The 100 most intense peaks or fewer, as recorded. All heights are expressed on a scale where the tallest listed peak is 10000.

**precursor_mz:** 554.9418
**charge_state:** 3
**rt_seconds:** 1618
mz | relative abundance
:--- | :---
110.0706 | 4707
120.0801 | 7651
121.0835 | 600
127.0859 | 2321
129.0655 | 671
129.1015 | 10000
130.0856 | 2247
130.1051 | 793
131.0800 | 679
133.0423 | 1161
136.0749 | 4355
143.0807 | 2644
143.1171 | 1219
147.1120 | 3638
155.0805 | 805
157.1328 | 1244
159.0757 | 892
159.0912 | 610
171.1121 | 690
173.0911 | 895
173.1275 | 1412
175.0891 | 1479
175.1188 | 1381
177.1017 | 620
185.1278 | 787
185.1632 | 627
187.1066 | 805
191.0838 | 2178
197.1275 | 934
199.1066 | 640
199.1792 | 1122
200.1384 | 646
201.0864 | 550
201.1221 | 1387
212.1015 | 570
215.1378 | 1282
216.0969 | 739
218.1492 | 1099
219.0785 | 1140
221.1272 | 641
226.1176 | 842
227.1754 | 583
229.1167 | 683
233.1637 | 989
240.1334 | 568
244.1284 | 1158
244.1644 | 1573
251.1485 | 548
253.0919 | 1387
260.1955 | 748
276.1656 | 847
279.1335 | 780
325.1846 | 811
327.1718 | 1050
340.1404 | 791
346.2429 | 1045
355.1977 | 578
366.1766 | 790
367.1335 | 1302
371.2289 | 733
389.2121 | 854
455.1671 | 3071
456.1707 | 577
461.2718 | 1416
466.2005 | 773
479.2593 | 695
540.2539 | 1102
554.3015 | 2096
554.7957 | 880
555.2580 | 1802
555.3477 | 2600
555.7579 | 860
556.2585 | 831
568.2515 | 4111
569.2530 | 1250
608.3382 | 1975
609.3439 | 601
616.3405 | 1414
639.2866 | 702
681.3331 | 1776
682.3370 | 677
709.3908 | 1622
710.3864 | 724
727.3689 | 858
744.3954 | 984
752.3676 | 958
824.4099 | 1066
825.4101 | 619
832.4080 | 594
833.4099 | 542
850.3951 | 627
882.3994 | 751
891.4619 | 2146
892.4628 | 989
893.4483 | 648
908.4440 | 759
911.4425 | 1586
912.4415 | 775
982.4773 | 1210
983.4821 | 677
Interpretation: AMHDIIASDTFDKAK, 0.75; or AMHDLIASDTFDKAK, 0.25
Precursor neutral mass: 1661.804 Da
Fragment ions, taking the likeliest candidate: 110.0706: imm(H), 120.0801: imm(F), 121.0835: imm(F) 13C, 129.1015: y1-H2O, 130.0856: y1-NH3, 130.1051: y1-H2O 13C, 147.1120: y1, 175.0891: a2, 200.1384: y2-H2O, 201.1221: y2-NH3, 218.1492: y2, 219.0785: b4-H2O 2+, 340.1404: b3, 346.2429: y3, 355.1977: y6 2+, 366.1766: int. HDI, 455.1671: b4, 456.1707: b4 13C, 461.2718: y4, 479.2593: int. HDII, 540.2539: a5, 568.2515: b5, 569.2530: b5 13C, 608.3382: y5, 609.3439: y5 13C, 681.3331: b6, 682.3370: b6 13C, 709.3908: y6, 752.3676: b7, 824.4099: y7, 825.4101: y7 13C, 911.4425: y8, 912.4415: y8 13C, 982.4773: y9, 983.4821: y9 13C

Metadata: Conditions of this sample: organism: human gut metagenome; material: feces (ex vivo cultured gut microbiota). Proteins were subjected to digestion with trypsin. Spectra were acquired by HCD fragmentation; the instrument was Orbitrap Exploris 480.